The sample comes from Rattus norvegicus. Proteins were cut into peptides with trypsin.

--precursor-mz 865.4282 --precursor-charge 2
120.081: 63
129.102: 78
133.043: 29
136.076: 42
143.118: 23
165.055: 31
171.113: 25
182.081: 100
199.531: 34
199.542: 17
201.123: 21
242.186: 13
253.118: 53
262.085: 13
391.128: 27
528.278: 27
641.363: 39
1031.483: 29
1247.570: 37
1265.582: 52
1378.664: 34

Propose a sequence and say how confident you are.
1) IKENGVC(cam)TEFSLVAY: 0.99

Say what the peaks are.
[(182.081, "y(1)"), (253.118, "y(2)"), (242.186, "b(2)"), (641.363, "b(6)"), (1031.483, "b(9)"), (1265.582, "b(11)"), (1378.664, "b(12)"), (1247.570, "b(11)-H2O"), (143.118, "int VA-CO"), (171.113, "int VA"), (201.123, "int SL"), (262.085, "int C(cam)T"), (391.128, "int C(cam)TE"), (120.081, "imm(F)"), (133.043, "imm(C(cam))"), (136.076, "imm(Y)")]

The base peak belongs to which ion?
The signal at m/z 182.081 corresponds to y(1), namely the last residue (Y), charge 1+.

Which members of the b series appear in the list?
b2, b6, b9, b11 and b12.